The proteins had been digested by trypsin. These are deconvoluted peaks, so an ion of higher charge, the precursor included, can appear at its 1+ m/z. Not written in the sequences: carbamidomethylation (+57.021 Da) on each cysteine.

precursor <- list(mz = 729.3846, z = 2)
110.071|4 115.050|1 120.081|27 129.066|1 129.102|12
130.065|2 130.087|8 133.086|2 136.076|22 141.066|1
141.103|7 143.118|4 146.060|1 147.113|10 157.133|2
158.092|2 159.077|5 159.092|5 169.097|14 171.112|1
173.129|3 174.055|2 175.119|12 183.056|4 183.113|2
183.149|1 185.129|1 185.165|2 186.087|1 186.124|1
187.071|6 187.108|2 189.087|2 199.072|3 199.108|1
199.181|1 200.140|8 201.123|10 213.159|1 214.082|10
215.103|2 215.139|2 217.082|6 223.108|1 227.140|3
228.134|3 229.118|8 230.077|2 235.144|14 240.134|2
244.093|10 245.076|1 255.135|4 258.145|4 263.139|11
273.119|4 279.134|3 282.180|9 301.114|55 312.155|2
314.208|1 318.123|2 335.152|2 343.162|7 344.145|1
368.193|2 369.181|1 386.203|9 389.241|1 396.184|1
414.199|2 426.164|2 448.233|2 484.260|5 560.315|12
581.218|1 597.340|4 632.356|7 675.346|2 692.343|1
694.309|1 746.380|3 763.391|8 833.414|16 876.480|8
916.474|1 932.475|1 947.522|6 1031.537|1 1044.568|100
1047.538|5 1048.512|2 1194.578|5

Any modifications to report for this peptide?
None to report.

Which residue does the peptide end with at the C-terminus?
That is arginine (R).

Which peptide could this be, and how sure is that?
DAGGIPALMALLCR
Estimated probability: 99%
Close rivals: none

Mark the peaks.
115.050 is int GG; 129.066 is int AG; 141.103 is int PA-CO; 143.118 is int GI-CO; 157.133 is int AL-CO; 158.092 is y1-NH3; 159.077 is a2; 169.097 is int PA; 171.112 is int GI; 175.119 is y1; 185.129 is int AL; 186.087 is int AGG; 187.071 is b2; 228.134 is int GGI; 244.093 is b3; 273.119 is a4; 282.180 is int IPA; 301.114 is b4; 318.123 is y2-NH3; 335.152 is y2; 386.203 is a5; 396.184 is b5-H2O; 414.199 is b5; 448.233 is y3; 484.260 is int PALMA; 597.340 is int PALMAL; 632.356 is y5; 763.391 is y6; 876.480 is y7; 947.522 is y8; 1044.568 is y9

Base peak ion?
At m/z 1044.568 the ion is y9, which denotes the last 9 residues (PALMALLCR), charge 1+.

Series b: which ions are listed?
b2, b3, b4 and b5.